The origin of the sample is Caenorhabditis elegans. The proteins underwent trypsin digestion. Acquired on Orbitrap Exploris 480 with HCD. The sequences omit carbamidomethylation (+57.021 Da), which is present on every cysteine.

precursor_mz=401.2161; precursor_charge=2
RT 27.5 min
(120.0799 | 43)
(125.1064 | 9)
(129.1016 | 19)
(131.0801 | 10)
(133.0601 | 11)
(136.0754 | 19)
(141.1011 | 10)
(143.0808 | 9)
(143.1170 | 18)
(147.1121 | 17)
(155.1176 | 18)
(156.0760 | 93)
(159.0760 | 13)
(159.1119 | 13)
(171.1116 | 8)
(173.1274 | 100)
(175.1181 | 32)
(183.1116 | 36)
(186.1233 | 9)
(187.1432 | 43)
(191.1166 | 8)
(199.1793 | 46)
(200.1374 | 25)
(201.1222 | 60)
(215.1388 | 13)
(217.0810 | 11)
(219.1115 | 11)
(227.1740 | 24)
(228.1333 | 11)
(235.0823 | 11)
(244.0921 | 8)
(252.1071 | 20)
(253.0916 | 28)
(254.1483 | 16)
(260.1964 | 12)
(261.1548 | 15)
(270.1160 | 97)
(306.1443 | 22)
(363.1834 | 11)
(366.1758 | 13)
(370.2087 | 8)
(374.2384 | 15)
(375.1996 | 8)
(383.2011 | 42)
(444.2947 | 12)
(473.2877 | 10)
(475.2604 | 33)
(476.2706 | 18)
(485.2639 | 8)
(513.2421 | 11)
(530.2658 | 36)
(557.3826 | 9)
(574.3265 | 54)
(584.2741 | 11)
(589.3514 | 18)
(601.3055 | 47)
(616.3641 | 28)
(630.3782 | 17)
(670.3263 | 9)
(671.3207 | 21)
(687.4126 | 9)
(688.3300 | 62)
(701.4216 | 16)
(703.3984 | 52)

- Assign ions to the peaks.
  y1 = 156.08, y2 = 270.12, y3 = 383.20, y4 = 530.27, y5 = 601.31, y6 = 688.33, b2 = 201.12, y2-18 = 252.11, y2-17 = 253.09, y3-17 = 366.18, y4-17 = 513.24, y5-17 = 584.27, y6-18 = 670.33, b2-18 = 183.11, b3-18 = 254.15, a2 = 173.13, int(SA-28) = 131.08, int(SA) = 159.08, int(AF-28) = 191.12, int(IN-28) = 200.14, int(AF) = 219.11, int(IN) = 228.13, int(SAF) = 306.14, int(FIN) = 375.20, imm F = 120.08

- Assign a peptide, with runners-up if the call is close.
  {"LSAFINH": "99%"}

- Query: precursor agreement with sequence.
  The expected m/z is 401.2163, making the error -0.5 ppm.

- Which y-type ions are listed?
  y1, y2, y3, y4, y5 and y6.

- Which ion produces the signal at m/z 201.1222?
  Peak at m/z 201.1222, assigned b2: the first 2 residues (LS), charge 1+.